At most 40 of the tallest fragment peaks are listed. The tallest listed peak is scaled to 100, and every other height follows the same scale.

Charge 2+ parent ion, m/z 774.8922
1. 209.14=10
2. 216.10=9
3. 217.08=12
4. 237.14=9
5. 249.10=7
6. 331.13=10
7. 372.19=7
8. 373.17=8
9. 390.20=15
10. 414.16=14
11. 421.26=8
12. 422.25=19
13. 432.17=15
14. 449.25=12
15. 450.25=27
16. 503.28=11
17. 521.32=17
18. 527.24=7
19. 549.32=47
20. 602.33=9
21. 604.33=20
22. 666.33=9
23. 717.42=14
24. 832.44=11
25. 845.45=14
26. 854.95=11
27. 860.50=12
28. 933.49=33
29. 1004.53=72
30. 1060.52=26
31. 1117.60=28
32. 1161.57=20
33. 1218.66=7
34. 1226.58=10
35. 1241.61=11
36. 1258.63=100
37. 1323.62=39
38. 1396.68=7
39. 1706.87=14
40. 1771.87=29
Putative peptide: TDNTLATDITIQDK
Posterior probability: 99%
Alternatives: nothing close
Chemical formula: C64H109N17O27
Mass error: +1.3 ppm
Share of listed intensity explained: 37%
Backbone bonds with an ion: 10 of 13
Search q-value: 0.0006
Peptide ends: one end was not made by the enzyme
Residues the ladder does not order: T1-D2, Q12-K14
Ion assignments:
1. 209.14=10 <unassigned>
2. 216.10=9 <unassigned>
3. 217.08=12 <b2>
4. 237.14=9 <unassigned>
5. 249.10=7 <unassigned>
6. 331.13=10 <b3>
7. 372.19=7 <y3-18>
8. 373.17=8 <y3-17>
9. 390.20=15 <y3>
10. 414.16=14 <b4-18>
11. 421.26=8 <unassigned>
12. 422.25=19 <unassigned>
13. 432.17=15 <b4>
14. 449.25=12 <unassigned>
15. 450.25=27 <unassigned>
16. 503.28=11 <y4>
17. 521.32=17 <unassigned>
18. 527.24=7 <b5-18>
19. 549.32=47 <unassigned>
20. 602.33=9 <unassigned>
21. 604.33=20 <y5>
22. 666.33=9 <unassigned>
23. 717.42=14 <y6>
24. 832.44=11 <y7>
25. 845.45=14 <unassigned>
26. 854.95=11 <unassigned>
27. 860.50=12 <unassigned>
28. 933.49=33 <y8>
29. 1004.53=72 <y9>
30. 1060.52=26 <unassigned>
31. 1117.60=28 <y10>
32. 1161.57=20 <unassigned>
33. 1218.66=7 <y11>
34. 1226.58=10 <unassigned>
35. 1241.61=11 <unassigned>
36. 1258.63=100 <unassigned>
37. 1323.62=39 <unassigned>
38. 1396.68=7 <unassigned>
39. 1706.87=14 <unassigned>
40. 1771.87=29 <unassigned>

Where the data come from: The study covers Spodoptera frugiperda and Trichoplusia ni. Conditions of this sample: strain: High Five; material: cells; extract: tryptic peptides, high pH reversed-phase prefractionated; method: MaxQuant Andromeda peak list, HCD FTMS. The peptides come from proteins digested with trypsin. Fragment m/z values are singly charged equivalents where a charge could be assigned, and as recorded otherwise.